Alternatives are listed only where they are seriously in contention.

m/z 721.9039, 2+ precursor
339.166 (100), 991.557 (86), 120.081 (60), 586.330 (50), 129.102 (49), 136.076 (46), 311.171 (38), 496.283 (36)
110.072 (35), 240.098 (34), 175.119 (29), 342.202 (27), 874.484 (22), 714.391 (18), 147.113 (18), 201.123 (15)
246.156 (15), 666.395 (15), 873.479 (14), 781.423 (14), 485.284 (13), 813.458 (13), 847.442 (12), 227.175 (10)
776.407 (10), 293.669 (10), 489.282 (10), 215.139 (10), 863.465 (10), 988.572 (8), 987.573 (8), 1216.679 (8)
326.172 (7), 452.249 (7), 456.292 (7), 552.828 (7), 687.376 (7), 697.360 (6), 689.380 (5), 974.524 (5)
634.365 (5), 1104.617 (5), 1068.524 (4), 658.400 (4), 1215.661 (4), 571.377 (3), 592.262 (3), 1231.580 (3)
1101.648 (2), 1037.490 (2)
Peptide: (-17.03)-QQVLPLDSIYRK
Posterior probability: 99%
Close rivals: n/a
Monoisotopic mass: 1441.7929 Da
Matched intensity: 51%
Backbone bonds with an ion: 6 of 11
Protein: Structural maintenance of chromosomes flexible hinge domain-containing protein 1 (Smchd1, Q6P5D8)
Taxon: Mus musculus
Residues whose order the peaks leave open: Q1-Q2, P5-L6, S8-R11
Peak assignments:
- 147.113: y1
- 666.395: y5
- 781.423: y6
- 991.557: y8
- 496.283: y8²⁺
- 552.828: y9²⁺
- 240.098: b2
- 339.166: b3
- 452.249: b4
- 129.102: y1-H2O
- 974.524: y8-NH3
- 311.171: a3
- 201.123: internal SI
- 326.172: internal PLD
- 136.076: immonium Y

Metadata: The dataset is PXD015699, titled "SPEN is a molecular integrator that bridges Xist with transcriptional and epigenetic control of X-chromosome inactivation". Sample from Mus musculus. For digestion, trypsin was used. Spectra were acquired by HCD fragmentation; the instrument was Q Exactive HF-X.